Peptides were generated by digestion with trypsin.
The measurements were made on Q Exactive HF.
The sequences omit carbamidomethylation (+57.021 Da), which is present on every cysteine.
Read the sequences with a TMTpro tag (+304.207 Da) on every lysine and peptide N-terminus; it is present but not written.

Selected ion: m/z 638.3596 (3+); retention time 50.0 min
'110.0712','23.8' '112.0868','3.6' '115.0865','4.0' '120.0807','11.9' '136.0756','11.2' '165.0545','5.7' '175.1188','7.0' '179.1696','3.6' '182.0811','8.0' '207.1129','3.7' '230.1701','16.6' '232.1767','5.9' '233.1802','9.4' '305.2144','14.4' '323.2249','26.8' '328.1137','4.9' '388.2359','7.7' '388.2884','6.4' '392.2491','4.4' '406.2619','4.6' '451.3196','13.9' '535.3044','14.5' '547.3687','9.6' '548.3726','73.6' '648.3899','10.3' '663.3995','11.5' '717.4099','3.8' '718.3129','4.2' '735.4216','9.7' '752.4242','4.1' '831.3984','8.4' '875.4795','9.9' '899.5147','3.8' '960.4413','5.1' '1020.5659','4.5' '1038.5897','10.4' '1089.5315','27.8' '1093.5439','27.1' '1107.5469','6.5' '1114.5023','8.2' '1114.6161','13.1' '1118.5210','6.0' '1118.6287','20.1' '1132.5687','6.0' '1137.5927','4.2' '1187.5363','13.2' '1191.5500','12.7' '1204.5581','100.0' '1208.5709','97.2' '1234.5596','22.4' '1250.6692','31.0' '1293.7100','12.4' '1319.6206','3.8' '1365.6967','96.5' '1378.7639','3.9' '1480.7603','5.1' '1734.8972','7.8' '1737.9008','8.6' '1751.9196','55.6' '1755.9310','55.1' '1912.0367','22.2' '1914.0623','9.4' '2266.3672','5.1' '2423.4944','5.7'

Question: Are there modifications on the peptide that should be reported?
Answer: Yes, it bears deamidation on N8.

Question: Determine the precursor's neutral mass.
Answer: From (m/z − 1.00728) × 3 we get 1912.057 Da.

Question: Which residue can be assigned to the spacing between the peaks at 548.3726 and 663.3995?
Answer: Measured gap 115.0269 versus residue mass 115.0269: a match to aspartate (D).

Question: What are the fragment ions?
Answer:
- 112.09: immonium R-NH3
- 120.08: immonium F
- 305.21: tag ion
- 328.11: int PN[Deamidated]D
- 406.26: b1
- 451.32: y1
- 535.30: b2
- 548.37: y2
- 648.39: b3
- 663.40: y3
- 717.41: b4-H2O
- 735.42: b4
- 875.48: y5
- 1038.59: b6
- 1250.67: b8
- 1365.70: b9
- 1378.76: y9

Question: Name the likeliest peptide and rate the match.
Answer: TEISFRPN[Deamidated]DPK (98%)

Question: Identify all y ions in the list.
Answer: y1, y2, y3, y5 and y9.

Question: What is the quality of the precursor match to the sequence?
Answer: The theoretical m/z is 638.3590, which gives an error of +1.0 ppm.